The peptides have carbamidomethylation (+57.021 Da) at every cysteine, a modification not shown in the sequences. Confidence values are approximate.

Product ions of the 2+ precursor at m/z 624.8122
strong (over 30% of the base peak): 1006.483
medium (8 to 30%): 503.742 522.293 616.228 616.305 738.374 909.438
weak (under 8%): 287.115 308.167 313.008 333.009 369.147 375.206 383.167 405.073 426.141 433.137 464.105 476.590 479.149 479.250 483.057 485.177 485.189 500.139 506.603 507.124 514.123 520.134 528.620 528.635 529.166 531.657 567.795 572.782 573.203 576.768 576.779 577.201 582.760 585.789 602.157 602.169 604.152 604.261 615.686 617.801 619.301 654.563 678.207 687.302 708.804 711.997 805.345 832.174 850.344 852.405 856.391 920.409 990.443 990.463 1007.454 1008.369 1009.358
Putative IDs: {"NKPGNTDFSIR": 0.99}
Elemental formula: C53H85N17O18
Share of listed intensity explained: 51%
Bond coverage: 6 of 10
Measured neutral mass: 1247.610 Da
Termini: one end was not made by the enzyme
Order taken from the database: T6-D7, F8-R11
Fragment assignments:
internal PGNTD 485.189
y9++ 503.742
y4 522.293
y10++ 567.795
parent-NH3++ 616.305
y5-H2O 619.301
y6 738.374
y7 852.405
b8-H2O 856.391
y8 909.438
y9 1006.483

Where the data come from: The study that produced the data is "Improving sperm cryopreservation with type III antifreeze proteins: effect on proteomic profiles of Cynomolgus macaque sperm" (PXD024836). Recorded for this sample: organism: Macaca fascicularis; material: sperm. Protease: trypsin. Note that the instrument was timsTOF Pro.